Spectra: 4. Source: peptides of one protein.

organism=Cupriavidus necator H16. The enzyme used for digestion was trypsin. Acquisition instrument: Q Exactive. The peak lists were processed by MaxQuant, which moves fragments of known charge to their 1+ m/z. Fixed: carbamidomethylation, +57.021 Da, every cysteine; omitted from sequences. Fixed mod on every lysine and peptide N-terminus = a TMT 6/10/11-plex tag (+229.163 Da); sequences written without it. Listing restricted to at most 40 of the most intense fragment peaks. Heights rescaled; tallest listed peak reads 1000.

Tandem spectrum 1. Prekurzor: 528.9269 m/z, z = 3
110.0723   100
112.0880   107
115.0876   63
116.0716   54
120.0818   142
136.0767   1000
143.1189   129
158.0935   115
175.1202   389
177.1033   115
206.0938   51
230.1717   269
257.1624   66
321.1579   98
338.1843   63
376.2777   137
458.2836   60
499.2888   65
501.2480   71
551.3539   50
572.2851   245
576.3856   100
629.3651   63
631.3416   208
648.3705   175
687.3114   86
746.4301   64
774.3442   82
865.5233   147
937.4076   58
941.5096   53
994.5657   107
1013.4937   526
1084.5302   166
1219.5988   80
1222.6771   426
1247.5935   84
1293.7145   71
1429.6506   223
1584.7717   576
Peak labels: 136.0767 is immonium Y | 1584.7717 is parent | 1013.4937 is b6 | 175.1202 is y1 | 230.1717 is intact tag | 572.2851 is y4 | 631.3416 is b3-NH3 | 648.3705 is b3 | 1084.5302 is b7 | 120.0818 is immonium F | 158.0935 is y1-NH3 | 112.0880 is immonium R-NH3 | 321.1579 is y2-NH3 | 687.3114 is y5 | 1247.5935 is b8 | 774.3442 is y6 | 1219.5988 is a8 | 501.2480 is y3 | 338.1843 is y2 | 937.4076 is y7
Peptide matches:
1. FRDYSDAYYR: near certain

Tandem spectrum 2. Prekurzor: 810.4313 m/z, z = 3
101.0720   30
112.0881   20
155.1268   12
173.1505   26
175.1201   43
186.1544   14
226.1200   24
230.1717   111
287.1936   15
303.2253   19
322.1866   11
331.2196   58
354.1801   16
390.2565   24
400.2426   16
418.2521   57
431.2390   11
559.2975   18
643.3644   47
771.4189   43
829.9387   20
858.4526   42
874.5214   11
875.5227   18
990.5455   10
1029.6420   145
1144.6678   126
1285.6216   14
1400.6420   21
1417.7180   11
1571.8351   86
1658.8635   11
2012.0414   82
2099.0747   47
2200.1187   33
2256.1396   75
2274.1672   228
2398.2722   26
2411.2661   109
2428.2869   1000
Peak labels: 1029.6420 is y6 | 1144.6678 is y7 | 230.1717 is intact tag | 1571.8351 is y11 | 2012.0414 is y15 | 331.2196 is b1 | 418.2521 is b2 | 2099.0747 is y16 | 643.3644 is b4 | 771.4189 is b5 | 175.1201 is y1 | 858.4526 is b6 | 101.0720 is immonium Q | 390.2565 is a2 | 1400.6420 is b11 | 112.0881 is immonium R-NH3 | 829.9387 is y12 2+ | 303.2253 is a1 | 559.2975 is y4 | 400.2426 is b2-H2O | 354.1801 is int PQQ | 1285.6216 is b10 | 1658.8635 is y12 | 431.2390 is y3
Peptide matches:
1. TSPQQSPSQDDLKQQQR: near certain

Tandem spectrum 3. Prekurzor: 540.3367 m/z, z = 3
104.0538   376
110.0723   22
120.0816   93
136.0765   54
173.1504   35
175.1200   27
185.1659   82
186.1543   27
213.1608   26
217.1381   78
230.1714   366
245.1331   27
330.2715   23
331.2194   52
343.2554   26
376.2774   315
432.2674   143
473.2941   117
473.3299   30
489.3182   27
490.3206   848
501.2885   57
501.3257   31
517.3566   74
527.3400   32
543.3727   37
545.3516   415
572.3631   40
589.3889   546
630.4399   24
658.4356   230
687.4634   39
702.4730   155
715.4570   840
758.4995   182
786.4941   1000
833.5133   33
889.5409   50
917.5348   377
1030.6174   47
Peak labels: 786.4941 is b6 | 490.3206 is y2 | 715.4570 is b5 | 589.3889 is y3 | 545.3516 is b3 | 917.5348 is b7 | 104.0538 is immonium M | 230.1714 is intact tag | 376.2774 is y1 | 658.4356 is b4 | 758.4995 is a6 | 702.4730 is y4 | 432.2674 is b2 | 473.2941 is y2-NH3 | 185.1659 is int LV-CO | 217.1381 is int ML-CO | 517.3566 is a3 | 331.2194 is b1 | 889.5409 is a7 | 1030.6174 is b8 | 572.3631 is y3-NH3 | 687.4634 is a5 | 833.5133 is y5 | 527.3400 is b3-H2O | 245.1331 is int ML | 213.1608 is int LV | 630.4399 is a4
Peptide matches:
1. TTLIGAMLVNK: near certain

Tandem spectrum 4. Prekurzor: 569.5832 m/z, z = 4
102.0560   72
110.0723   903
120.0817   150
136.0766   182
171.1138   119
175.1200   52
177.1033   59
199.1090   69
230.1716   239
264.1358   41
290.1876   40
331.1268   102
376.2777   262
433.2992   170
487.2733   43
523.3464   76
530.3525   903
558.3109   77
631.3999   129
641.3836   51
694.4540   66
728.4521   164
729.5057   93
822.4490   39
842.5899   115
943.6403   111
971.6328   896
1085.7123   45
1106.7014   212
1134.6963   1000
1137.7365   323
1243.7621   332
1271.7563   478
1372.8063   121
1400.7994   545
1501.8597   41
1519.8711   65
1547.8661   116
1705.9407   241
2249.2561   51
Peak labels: 1134.6963 is b6 | 530.3525 is y3 | 110.0723 is immonium H | 971.6328 is b5 | 1400.7994 is b8 | 1271.7563 is b7 | 1243.7621 is a7 | 376.2777 is y1 | 230.1716 is intact tag | 1106.7014 is a6 | 136.0766 is immonium Y | 433.2992 is y2 | 728.4521 is y5 | 120.0817 is immonium F | 631.3999 is y4 | 1372.8063 is a8 | 171.1138 is int PT-CO | 1547.8661 is b9 | 842.5899 is b4 | 943.6403 is a5 | 729.5057 is b3 | 102.0560 is immonium E | 199.1090 is int PT | 1519.8711 is a9
Peptide matches:
1. KAALEYHEFPTPGK: near certain

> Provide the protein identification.
Malic enzyme (NAD-binding) (maeA, Q0K6Z3).

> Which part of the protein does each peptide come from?
TSPQQSPSQDDLKQQQR (2-18), KAALEYHEFPTPGK (23-36), FRDYSDAYYR (525-534), TTLIGAMLVNK (554-564).

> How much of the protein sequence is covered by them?
52 of 774 residues covered (7%).